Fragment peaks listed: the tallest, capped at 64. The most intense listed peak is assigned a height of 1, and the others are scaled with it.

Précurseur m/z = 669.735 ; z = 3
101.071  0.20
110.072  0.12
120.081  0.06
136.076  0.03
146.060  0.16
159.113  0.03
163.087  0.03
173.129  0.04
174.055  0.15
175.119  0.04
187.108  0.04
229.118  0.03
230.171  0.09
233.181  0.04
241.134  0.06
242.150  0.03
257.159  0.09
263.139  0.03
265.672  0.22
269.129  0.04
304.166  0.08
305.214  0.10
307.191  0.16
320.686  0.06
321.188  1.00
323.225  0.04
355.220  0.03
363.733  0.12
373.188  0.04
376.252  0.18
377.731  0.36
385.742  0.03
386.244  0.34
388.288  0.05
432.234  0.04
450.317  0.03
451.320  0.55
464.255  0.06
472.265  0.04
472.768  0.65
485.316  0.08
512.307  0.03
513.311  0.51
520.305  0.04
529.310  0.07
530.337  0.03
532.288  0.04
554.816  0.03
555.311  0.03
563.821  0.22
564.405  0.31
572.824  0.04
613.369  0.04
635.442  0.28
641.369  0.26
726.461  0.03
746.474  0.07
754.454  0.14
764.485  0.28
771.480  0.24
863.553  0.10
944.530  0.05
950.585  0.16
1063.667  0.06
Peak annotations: 101.07 Imm-Q | 110.07 Imm-H | 159.11 internal SV-CO | 187.11 internal SV | 229.12 internal VE | 242.15 internal QL | 257.16 b2++ | 304.17 internal LW[+3.9949] | 305.21 tag ion | 321.19 b3++ | 376.25 b1 | 377.73 b4++ | 451.32 y1 | 464.26 b5-NH3++ | 472.77 b5++ | 485.32 a2 | 513.31 b2 | 520.31 b6-H2O++ | 529.31 b6++ | 563.82 b7-H2O++ | 564.41 y2 | 572.82 b7++ | 613.37 a3 | 635.44 y3 | 641.37 b3 | 726.46 a4 | 746.47 y4-H2O | 754.45 b4 | 764.49 y4 | 863.55 y5 | 944.53 b5 | 950.59 y6 | 1063.67 y7
Sequences that fit:
1. [+304.2071]-AHQLW[+3.9949]LSVEALK[+304.2071]	good, 90%
Elemental formula: C80[13C]14H153N19[15N]4O24 | Theoretical neutral mass: 2006.1810 Da | Bonds covered: 11 of 11 | From protein: MICOS complex subunit MIC60 (IMMT, Q16891) | Taxon: Homo sapiens | Observed mass: 2006.183 Da

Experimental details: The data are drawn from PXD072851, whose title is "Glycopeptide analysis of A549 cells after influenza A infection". Experimental condition: organism: Homo sapiens; influenza A virus; strain: A549; material: cells; fraction: F14. Proteolysis was carried out with trypsin. Fragmentation type: HCD.